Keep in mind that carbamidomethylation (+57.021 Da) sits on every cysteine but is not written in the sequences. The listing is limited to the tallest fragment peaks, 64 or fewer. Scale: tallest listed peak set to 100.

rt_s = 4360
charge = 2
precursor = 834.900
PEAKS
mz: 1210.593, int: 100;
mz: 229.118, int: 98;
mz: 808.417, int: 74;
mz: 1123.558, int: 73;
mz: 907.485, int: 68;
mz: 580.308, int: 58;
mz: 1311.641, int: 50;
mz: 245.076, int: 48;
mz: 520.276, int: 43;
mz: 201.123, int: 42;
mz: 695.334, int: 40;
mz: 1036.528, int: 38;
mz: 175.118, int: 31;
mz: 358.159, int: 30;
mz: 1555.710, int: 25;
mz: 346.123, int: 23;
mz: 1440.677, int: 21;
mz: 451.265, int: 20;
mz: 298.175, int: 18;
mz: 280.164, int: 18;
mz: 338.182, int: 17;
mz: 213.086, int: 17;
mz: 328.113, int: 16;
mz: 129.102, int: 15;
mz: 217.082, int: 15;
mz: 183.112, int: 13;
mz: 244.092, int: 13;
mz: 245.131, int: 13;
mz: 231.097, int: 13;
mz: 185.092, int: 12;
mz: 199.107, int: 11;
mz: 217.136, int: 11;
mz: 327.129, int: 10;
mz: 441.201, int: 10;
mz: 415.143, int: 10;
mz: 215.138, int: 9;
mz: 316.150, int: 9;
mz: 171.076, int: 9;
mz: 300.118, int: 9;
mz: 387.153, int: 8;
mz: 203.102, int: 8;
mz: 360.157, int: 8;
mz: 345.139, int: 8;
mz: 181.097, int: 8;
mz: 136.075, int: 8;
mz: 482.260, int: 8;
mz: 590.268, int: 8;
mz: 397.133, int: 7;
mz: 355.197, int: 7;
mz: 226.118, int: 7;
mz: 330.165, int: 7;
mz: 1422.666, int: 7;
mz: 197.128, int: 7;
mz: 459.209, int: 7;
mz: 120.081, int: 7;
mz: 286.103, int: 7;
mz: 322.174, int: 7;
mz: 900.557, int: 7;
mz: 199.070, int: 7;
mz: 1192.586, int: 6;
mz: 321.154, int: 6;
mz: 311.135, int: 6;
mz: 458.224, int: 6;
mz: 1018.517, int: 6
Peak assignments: 136.08 imm. Y, 175.12 y1, 199.07 int SE-H2O, 201.12 a2, 203.10 int ET-CO, 213.09 int ET-H2O, 217.08 int SE, 229.12 b2, 231.10 int ET, 245.08 int DE, 316.15 int SEV, 321.15 y2-NH3, 328.11 int DET-H2O, 330.17 a3, 338.18 y2, 346.12 int DET, 358.16 b3, 441.20 b4-H2O, 451.27 y3, 459.21 b4, 580.31 y4, 695.33 y5, 808.42 y6, 907.49 y7, 1018.52 y8-H2O, 1036.53 y8, 1123.56 y9, 1192.59 y10-H2O, 1210.59 y10, 1311.64 y11, 1422.67 y12-H2O, 1440.68 y12, 1555.71 y13
Proposed sequence: IDETSSEVLDELYR
How sure: almost certain, 99%
PTMs: none | Explained intensity: 75% | Backbone bonds with an ion: 13 of 13 | Protein: Tumor necrosis factor alpha-induced protein 8-like protein 2 (TNFAIP8L2, Q6P589) | Protein's organism: Homo sapiens | Measured neutral mass: 1667.785 Da

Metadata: In terms of species, the sample is from Homo sapiens. Sample conditions: clinical group: rheumatoid arthritis; material: CD14+ monocytes; treatment: tocilizumab; time: 4 months; method: LC-MS/MS Q Exactive. The experiment used HCD for fragmentation.